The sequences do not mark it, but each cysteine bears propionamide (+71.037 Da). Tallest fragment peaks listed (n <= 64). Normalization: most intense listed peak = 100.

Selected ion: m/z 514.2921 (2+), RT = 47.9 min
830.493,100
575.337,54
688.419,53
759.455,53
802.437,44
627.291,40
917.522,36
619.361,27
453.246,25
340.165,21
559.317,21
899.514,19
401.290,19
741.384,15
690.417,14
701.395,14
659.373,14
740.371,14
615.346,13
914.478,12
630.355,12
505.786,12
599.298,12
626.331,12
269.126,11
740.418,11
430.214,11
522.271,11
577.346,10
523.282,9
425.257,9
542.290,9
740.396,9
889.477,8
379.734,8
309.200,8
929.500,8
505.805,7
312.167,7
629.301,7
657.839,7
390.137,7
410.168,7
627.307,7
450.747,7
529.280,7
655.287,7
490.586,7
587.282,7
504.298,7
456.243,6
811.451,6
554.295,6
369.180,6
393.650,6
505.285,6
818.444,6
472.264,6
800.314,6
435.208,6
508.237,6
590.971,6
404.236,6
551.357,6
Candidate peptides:
  QS(-18.01)AALCLLR - 85%
PTMs: dehydration on S2
Formula: C44H78N14O12S
Calculated monoisotopic mass: 1026.5644 Da
Error: +5.1 ppm
Share of listed intensity explained: 48%
Cleavages seen: 7 of 8
Observed mass: 1026.570 Da
Order not shown by the fragments: L8-R9
Peak annotations: y7 at 830.493 | y4 at 575.337 | y5 at 688.419 | y6 at 759.455 | b6 at 627.291 | b5 at 453.246 | b4 at 340.165 | y8 at 899.514 | y3 at 401.290 | b7 at 740.371 | precursor-NH3²⁺ at 505.786 | a6 at 599.298 | b3 at 269.126 | int AALC at 430.214 | a4 at 312.167 | precursor-H2O²⁺ at 505.285

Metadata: Species sampled: Homo sapiens. Sample conditions: material: cerebral cortex; clinical group: chronic traumatic encephalopathy; extract: sarkosyl-insoluble fraction. Proteins were subjected to digestion with trypsin. Instrument = timsTOF Pro.